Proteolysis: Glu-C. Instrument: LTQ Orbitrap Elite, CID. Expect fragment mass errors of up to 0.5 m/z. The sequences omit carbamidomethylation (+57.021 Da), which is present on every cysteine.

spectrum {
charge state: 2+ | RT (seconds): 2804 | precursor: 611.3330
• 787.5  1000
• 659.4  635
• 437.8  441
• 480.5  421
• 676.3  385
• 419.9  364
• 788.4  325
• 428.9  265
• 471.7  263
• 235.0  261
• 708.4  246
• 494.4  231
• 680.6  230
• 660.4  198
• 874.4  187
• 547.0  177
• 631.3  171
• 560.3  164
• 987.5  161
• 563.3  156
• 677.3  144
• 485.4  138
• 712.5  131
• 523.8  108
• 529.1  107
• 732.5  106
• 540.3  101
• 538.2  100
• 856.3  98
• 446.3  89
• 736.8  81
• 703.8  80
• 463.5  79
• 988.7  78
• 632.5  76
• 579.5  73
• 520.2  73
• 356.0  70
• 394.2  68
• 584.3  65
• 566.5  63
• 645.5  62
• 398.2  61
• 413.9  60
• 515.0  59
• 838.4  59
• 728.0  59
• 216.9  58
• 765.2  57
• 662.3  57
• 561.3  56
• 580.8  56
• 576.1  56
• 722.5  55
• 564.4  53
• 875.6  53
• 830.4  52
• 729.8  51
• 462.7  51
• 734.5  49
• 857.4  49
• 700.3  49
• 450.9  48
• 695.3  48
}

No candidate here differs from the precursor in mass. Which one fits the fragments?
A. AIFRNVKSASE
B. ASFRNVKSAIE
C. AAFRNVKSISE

Candidate C, AAFRNVKSISE.

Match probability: 0.99
Fragment ions: 787.5 b7, 659.4 b6, 437.8 b8^2, 788.4 b7 isotope, 235.0 y2, 494.4 b9^2, 660.4 b6 isotope, 874.4 b8, 631.3 a6, 560.3 b5, 987.5 b9, 563.3 y5, 540.3 y9^2, 856.3 b8-H2O, 446.3 b4, 988.7 b9 isotope, 216.9 y2-H2O, 662.3 y6, 561.3 b5 isotope, 564.4 y5 isotope, 875.6 b8 isotope